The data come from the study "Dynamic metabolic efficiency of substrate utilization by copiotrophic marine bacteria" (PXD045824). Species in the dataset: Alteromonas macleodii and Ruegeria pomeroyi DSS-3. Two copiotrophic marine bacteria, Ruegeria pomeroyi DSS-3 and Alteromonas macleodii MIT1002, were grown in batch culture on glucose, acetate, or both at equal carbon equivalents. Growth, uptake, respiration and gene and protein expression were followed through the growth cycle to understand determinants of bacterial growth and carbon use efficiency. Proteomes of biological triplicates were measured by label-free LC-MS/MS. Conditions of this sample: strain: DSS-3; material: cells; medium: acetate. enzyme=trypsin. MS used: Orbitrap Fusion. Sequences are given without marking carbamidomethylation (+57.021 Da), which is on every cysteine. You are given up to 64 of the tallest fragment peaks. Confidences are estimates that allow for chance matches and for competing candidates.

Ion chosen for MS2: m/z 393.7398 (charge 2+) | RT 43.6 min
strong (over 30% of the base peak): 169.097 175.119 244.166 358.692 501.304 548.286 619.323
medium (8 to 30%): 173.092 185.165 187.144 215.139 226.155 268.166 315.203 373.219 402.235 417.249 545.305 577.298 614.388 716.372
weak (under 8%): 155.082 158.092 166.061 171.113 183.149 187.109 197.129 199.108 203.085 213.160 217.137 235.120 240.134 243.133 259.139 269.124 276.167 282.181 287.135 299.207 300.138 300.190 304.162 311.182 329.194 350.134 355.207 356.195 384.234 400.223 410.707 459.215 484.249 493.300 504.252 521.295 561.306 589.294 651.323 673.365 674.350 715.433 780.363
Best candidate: ATIVSAPK (confident)
Calculated monoisotopic mass: 785.4647 Da
Error: +0.4 ppm
Explained intensity: 30%
Cleavages seen: 6 of 7
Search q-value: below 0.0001
Protein's organism: Ruegeria pomeroyi
Order not fixed by the main ion series: P7-K8
Ion assignments: y2 = 244.166 | y5 = 501.304 | y4 = 402.235 | y6 = 614.388 | b2 = 173.092 | y3 = 315.203 | b3-18 = 268.166 | y2-18 = 226.155 | y7 = 715.433 | b2-18 = 155.082 | int IVS-18 = 282.181 | int IVS = 300.190
Further peaks fit a co-eluting peptide: APAMIER/2 at m/z 394.21, with b2 = 169.097 | y1 = 175.119 | b3 = 240.134 | y2 = 304.162 | y3 = 417.249 | y4 = 548.286 | y5 = 619.323 | y6 = 716.372